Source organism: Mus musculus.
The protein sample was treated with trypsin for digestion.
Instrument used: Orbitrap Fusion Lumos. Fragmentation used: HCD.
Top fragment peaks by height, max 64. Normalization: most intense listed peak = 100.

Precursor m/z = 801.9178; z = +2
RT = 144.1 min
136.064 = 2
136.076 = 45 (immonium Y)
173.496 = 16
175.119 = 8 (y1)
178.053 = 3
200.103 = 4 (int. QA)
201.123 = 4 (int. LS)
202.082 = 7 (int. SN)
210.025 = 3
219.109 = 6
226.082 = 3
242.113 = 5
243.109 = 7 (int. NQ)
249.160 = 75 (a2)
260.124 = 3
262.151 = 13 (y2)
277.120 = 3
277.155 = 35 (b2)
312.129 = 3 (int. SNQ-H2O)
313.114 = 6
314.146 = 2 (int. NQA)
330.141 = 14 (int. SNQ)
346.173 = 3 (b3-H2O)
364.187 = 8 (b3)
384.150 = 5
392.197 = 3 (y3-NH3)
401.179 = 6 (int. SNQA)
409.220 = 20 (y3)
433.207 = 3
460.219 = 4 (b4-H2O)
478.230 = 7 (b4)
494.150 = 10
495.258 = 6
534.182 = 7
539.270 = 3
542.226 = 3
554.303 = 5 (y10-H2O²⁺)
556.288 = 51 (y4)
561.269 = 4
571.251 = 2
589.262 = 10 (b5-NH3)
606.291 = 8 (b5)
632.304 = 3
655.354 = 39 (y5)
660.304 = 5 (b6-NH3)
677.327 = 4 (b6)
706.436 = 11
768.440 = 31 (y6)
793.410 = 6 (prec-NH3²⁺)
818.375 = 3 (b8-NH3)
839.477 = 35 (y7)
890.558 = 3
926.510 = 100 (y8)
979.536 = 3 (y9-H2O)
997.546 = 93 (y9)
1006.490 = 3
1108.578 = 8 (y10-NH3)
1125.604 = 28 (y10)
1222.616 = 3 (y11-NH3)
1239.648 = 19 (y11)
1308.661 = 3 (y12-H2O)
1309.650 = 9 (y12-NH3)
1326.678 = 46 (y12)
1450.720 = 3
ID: YLSNQASALVFFSR (99%)
Modifications: none
Elemental formula: C74H111N19O21
Calculated mass: 1601.8202 Da
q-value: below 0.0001
Source protein: Alpha-N-acetylgalactosaminidase (Naga, Q9QWR8)
Residues: 330-343
Species: Mus musculus
Precursor neutral mass: 1601.821 Da